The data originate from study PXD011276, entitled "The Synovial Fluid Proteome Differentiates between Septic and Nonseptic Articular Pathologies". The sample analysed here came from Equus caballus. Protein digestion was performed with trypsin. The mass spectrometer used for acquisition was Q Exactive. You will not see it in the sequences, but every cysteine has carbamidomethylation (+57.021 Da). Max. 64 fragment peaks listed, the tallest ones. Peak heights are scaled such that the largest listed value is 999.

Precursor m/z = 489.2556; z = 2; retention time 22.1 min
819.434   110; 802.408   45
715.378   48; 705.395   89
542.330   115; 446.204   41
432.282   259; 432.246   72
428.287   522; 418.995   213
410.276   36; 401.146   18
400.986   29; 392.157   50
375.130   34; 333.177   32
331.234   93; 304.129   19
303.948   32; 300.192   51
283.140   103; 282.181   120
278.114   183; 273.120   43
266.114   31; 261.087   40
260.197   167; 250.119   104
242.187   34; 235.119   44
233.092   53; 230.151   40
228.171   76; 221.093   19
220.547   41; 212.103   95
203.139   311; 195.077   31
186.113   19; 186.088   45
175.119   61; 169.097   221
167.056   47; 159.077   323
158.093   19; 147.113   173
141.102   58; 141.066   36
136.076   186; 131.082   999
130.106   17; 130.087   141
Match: SANYNPALK
Assignment confidence: 99%
Molecular formula: C43H68N12O14
Monoisotopic mass: 976.4978 Da
Share of listed intensity explained: 72%
Bonds covered: 7 of 8
Specificity: one end was not made by the enzyme
Residues the ladder does not order: S1-A2
Identified fragments:
130.087,y1-NH3
131.082,a2
136.076,imm. Y
141.066,b2-H2O
141.102,PA-CO internal
147.113,y1
158.093,AN-CO internal
159.077,b2
169.097,PA internal
186.088,AN internal
212.103,NP internal
242.187,y2-H2O
250.119,NY-CO internal
260.197,y2
273.120,b3
278.114,NY internal
282.181,PAL internal
283.140,NPA internal
331.234,y3
392.157,NYN internal
410.276,y4-H2O
428.287,y4
446.204,YNPA internal
542.330,y5
705.395,y6
802.408,y7-NH3
819.434,y7